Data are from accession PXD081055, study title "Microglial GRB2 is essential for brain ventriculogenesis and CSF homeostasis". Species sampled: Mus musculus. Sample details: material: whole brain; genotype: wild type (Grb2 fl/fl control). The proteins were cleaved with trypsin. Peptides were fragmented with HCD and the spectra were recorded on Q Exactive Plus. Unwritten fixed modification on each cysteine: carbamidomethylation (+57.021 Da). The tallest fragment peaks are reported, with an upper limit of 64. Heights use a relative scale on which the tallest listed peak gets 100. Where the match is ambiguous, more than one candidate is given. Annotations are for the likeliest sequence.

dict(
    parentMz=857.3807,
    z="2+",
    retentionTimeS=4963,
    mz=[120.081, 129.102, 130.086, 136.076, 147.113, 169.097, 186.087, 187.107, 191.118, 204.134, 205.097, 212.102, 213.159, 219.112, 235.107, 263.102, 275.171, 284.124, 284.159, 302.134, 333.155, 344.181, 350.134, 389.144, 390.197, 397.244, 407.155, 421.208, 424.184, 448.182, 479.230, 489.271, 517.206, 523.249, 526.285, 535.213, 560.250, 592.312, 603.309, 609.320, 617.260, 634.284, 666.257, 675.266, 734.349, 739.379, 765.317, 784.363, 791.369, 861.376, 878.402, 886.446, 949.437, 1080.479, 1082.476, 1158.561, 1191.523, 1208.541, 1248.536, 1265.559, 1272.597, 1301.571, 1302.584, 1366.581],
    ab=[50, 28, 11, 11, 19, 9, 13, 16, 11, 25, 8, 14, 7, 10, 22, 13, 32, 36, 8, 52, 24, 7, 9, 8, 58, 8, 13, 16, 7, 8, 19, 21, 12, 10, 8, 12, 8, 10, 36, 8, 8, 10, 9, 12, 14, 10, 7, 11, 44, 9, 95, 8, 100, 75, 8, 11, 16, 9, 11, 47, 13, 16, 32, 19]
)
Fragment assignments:
y1 +K 147.113
y2 +G 204.134
y3 +A 275.171
y4 +D 390.197
y5 +V 489.271
y6 +N 603.309
y7 +M 734.349
y8 +G 791.369
y9 +S 878.402
y10 +A 949.437
y11 +M 1080.479
y12 +Q 1208.541
y13 +G 1265.559
b2 +VS 187.107
b3 +D 302.134
b6 +FGQ 634.284
b7 +M 765.317
y1-18 129.102
y1-17 130.086
y9-17 861.376
y13-17 1248.536
b2-18 169.097
b3-18 284.124
b6-17 617.260
int. GQ 186.087
int. FG 205.097
int. DF-28 235.107
int. DF 263.102
int. FGQ 333.155
int. SDF 350.134
int. SDFG 407.155
int. DFGQ 448.182
imm(F) 120.081
Plausible peptides:
- VSDFGQMASGMNVDAGK (confident)
Modifications: none | Mass error: -1.7 ppm | From protein: Microtubule-associated protein 2 (Map2, P20357) | Residues: 1056-1072 | Protein's organism: Mus musculus